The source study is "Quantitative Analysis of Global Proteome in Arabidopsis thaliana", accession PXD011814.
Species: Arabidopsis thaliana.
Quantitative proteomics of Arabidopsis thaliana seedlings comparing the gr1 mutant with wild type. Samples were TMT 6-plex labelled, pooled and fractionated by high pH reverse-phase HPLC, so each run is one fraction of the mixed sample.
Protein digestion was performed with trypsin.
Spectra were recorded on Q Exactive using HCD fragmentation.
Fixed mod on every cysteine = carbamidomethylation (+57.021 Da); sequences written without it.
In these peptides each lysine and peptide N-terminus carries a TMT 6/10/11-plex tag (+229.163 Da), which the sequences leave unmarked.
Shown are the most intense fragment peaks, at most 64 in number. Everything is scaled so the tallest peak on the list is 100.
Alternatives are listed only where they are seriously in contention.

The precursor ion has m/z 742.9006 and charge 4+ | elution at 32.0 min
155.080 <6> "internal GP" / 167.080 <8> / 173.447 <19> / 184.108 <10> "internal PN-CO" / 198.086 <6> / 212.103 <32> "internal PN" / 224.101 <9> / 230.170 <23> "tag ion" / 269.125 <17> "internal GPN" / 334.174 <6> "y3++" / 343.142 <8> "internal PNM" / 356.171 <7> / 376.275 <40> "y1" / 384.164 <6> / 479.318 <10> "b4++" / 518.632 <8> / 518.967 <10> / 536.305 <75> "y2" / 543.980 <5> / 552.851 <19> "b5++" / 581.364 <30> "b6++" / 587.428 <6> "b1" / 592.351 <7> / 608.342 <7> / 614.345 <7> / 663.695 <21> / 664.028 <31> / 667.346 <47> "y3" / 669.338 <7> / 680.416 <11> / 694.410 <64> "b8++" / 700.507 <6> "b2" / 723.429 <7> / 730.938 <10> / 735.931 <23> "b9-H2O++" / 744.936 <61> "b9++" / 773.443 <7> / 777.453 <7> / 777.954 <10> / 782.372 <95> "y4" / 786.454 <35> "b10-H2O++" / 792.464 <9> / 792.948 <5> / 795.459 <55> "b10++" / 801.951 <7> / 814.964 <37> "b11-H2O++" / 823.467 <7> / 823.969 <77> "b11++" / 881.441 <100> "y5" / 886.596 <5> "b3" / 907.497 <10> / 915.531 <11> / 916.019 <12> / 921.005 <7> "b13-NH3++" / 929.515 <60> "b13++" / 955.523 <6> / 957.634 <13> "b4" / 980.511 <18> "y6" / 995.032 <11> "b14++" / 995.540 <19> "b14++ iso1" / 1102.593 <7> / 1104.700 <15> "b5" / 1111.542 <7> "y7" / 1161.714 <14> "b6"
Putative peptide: KIWAFGPETTGPNMVVDMCK
Match probability: 0.99
Elemental formula: C125[13C]12H217N28[15N]3O35S3
Theoretical neutral mass: 2967.5629 Da
Precursor error: +3.5 ppm
Bond coverage: 17 of 19
Source protein: Elongation factor 2 (LOS1, Q9ASR1)
Protein's organism: Arabidopsis thaliana
Observed mass: 2967.573 Da